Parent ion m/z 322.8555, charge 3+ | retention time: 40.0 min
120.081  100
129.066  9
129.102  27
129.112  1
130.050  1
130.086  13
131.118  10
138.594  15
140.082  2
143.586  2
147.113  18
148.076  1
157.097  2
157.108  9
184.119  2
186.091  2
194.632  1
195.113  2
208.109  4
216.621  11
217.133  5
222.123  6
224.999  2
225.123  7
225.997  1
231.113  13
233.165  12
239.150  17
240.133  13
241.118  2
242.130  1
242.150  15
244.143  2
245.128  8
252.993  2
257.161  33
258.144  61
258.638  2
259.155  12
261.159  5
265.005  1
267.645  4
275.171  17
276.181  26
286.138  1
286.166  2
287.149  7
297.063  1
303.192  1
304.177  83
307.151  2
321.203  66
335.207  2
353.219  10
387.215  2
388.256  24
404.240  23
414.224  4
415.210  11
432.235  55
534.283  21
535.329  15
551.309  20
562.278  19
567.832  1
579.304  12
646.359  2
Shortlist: {"RFQFLQK": 0.99}
Cleavages seen: 5 of 6 | Source protein: pre-rRNA 2'-O-ribose RNA methyltransferase FTSJ3 (FTSJ3, Q8IY81) | Protein positions: 38-44 | Measured neutral mass: 965.545 Da
Assignments:
* 120.081 = immonium F
* 129.102 = y1-H2O
* 129.112 = a1
* 130.086 = y1-NH3
* 143.586 = b2-H2O++
* 147.113 = y1
* 194.632 = y3++
* 208.109 = b3-NH3++
* 216.621 = b3++
* 233.165 = internal FL-CO
* 242.150 = internal LQ
* 257.161 = y2-H2O
* 258.144 = y2-NH3
* 261.159 = internal FL
* 275.171 = y2
* 276.181 = a2
* 286.166 = b2-H2O
* 287.149 = b2-NH3
* 304.177 = b2
* 388.256 = y3
* 404.240 = a3
* 414.224 = b3-H2O
* 415.210 = b3-NH3
* 432.235 = b3
* 535.329 = y4
* 551.309 = a4
* 562.278 = b4-NH3
* 579.304 = b4
* 646.359 = y5-NH3

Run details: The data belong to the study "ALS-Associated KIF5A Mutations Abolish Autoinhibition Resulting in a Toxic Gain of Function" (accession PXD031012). The biological source of the sample is Homo sapiens. The study asks how ALS-linked KIF5A mutations causing exon 27 skipping alter the motor protein's function and interactions. V5-tagged wild-type KIF5A or the ALS mutant lacking exon 27 was expressed in a neuroblastoma cell line, immunoprecipitated, and its interacting proteins were identified by LC-MS/MS. Sample conditions: strain: SK-N-AS; material: cell lysate; genotype: V5-KIF5A wild type; treatment: anti-V5 immunoprecipitation; time: 24 h after transfection; extract: V5 immunoprecipitate eluate; method: nanoLC C18, positive mode, DDA, Q Exactive. The proteins were cleaved with trypsin.